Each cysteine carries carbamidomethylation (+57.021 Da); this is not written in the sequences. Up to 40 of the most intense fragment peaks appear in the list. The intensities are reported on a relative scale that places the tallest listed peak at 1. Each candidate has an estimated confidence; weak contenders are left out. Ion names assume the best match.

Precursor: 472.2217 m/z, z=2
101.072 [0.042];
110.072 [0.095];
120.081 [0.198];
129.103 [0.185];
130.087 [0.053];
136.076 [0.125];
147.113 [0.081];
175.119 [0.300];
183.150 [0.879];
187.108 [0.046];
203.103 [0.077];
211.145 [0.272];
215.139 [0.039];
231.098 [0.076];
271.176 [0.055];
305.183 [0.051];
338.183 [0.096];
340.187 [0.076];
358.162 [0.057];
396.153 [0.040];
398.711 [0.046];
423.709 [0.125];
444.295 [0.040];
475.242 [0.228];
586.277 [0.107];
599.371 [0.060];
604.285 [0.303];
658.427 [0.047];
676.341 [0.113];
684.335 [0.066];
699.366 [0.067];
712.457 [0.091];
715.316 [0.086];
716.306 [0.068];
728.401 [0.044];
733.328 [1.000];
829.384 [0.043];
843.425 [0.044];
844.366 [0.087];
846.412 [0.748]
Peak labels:
m/z 147.113: y1+
m/z 684.335: y6+
m/z 844.366: y7+
m/z 129.103: y1-H2O+
m/z 130.087: y1-NH3+
m/z 120.081: imm F
Peptide call: VCDFGFAK
Reliability: probable
Molecular formula: C43H62N10O12S; Precursor mass error: +2.0 ppm; Explained intensity: 11%; From protein: Ribosomal protein S6 kinase alpha-2 (RPS6KA2, Q15349); Location: 552-559; Residues the ladder does not order: D3-A7

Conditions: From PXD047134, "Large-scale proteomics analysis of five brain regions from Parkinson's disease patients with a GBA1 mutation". The sample under study is from Homo sapiens. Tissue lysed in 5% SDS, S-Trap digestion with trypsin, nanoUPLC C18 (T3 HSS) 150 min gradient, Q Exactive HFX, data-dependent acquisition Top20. Experimental condition: material: brain tissue; clinical group: idiopathic Parkinson's disease. Digestion of the proteins employed trypsin. How were the ions fragmented? By HCD.